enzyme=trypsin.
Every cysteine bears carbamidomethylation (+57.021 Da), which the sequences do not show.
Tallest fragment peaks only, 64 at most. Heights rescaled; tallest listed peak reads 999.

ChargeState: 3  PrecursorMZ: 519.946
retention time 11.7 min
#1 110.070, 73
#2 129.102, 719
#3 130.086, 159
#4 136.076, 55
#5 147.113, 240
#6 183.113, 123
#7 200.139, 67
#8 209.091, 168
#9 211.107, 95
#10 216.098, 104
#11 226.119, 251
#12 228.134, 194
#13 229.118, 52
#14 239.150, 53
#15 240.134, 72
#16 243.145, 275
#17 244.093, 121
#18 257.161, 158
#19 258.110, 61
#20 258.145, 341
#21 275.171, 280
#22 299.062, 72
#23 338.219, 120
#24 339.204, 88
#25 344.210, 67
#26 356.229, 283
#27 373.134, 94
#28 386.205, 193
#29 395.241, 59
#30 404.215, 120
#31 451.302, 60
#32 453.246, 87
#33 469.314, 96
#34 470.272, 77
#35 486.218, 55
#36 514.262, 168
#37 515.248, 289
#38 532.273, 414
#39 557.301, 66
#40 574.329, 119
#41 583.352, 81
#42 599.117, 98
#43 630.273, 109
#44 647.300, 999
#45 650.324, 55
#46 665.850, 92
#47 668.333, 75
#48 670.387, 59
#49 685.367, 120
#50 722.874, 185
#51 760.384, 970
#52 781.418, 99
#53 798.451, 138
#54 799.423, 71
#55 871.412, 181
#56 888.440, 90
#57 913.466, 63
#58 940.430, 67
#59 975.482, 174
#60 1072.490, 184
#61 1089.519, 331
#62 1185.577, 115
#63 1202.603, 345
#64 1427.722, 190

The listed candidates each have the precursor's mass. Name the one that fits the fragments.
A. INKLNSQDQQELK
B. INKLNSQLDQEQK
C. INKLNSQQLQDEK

B; INKLNSQLDQEQK. Matched b and y ions per candidate: 15 for A, 18 for B and 14 for C.

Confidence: 99%
Matched peaks: 147.113 y(1); 275.171 y(2); 404.215 y(3); 532.273 y(4); 647.300 y(5); 760.384 y(6); 888.440 y(7); 975.482 y(8); 1089.519 y(9); 1202.603 y(10); 665.850 y(11)²⁺; 722.874 y(12)²⁺; 228.134 b(2); 356.229 b(3); 469.314 b(4); 583.352 b(5); 670.387 b(6); 798.451 b(7); 129.102 y(1)-H2O; 130.086 y(1)-NH3; 257.161 y(2)-H2O; 258.145 y(2)-NH3; 386.205 y(3)-H2O; 514.262 y(4)-H2O; 515.248 y(4)-NH3; 630.273 y(5)-NH3; 871.412 y(7)-NH3; 1072.490 y(9)-NH3; 1185.577 y(10)-NH3; 1427.722 y(12)-NH3; 211.107 b(2)-NH3; 338.219 b(3)-H2O; 339.204 b(3)-NH3; 451.302 b(4)-H2O; 781.418 b(7)-NH3; 200.139 a(2); 216.098 int. SQ; 229.118 int. LD; 243.145 int. NK; 244.093 int. DQ; 258.110 int. QE; 373.134 int. DQE; 470.272 int. NKLN; 486.218 int. LDQE